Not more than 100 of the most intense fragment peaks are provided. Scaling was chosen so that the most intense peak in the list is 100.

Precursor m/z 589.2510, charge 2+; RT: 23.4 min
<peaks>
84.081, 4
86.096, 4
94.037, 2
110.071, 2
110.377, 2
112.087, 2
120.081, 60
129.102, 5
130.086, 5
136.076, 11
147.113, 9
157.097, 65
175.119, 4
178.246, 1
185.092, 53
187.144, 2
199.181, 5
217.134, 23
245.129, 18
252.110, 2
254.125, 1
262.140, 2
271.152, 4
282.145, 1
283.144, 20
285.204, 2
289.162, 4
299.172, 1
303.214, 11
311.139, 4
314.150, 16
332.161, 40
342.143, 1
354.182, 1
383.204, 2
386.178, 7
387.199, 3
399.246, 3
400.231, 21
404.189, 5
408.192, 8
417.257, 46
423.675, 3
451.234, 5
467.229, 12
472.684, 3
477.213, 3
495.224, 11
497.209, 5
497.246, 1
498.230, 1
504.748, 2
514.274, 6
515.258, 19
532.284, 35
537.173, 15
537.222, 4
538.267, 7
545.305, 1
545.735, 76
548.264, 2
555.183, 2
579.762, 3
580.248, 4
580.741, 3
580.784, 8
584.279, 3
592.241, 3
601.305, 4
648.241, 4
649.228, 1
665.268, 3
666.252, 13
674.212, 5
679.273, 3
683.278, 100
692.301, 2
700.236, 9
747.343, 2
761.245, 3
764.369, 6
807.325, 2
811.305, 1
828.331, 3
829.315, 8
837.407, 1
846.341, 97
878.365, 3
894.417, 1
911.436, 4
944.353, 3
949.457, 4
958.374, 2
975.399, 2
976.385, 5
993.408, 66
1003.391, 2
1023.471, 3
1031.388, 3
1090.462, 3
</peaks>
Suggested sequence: SPFYC[Trioxidation]DNRK 90%
PTMs: trioxidation on C5
Molecular formula: C49H72N14O18S
Precursor error: +0.4 ppm
Explained intensity: 87%
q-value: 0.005
Protein match: Orotate phosphoribosyltransferase (pyrE, A0A2G9IHA2)
Neutral mass: 1176.487 Da
Residues whose order the peaks leave open: none
Fragment assignments:
imm K-NH3 84.081
imm R-NH3 112.087
imm F 120.081
y1-H2O 129.102
y1-NH3 130.086
imm Y 136.076
y1 147.113
a2 157.097
b2 185.092
internal-PF-CO 217.134
internal-PF 245.129
internal-NR 271.152
internal-FY-CO 283.144
y2-H2O 285.204
y2 303.214
internal-FY 311.139
b3-H2O 314.150
b3 332.161
y5(2+) 342.143
internal-DNR 386.178
y3-H2O 399.246
y3-NH3 400.231
internal-PFY 408.192
y3 417.257
y6(2+) 423.675
a4 467.229
b4-H2O 477.213
b4 495.224
y7(2+) 497.209
y4-H2O 514.274
y4-NH3 515.258
y4 532.284
internal-C[Trioxidation]DNR 537.173
y8-NH3(2+) 537.222
y8(2+) 545.735
precursor-H2O(2+) 580.248
precursor-NH3(2+) 580.741
y5-H2O 665.268
y5-NH3 666.252
internal-PFYC[Trioxidation]D 674.212
y5 683.278
b6 761.245
y6-H2O 828.331
y6-NH3 829.315
y6 846.341
y7-H2O 975.399
y7-NH3 976.385
y7 993.408
a8 1003.391
b8 1031.388
y8 1090.462

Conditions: The analysed material came from Prevotella intermedia ATCC 25611 = DSM 20706. Experimental condition: strain: ATCC 25611. The protease here was trypsin. The instrument was Orbitrap Fusion Lumos, and the fragmentation method was HCD.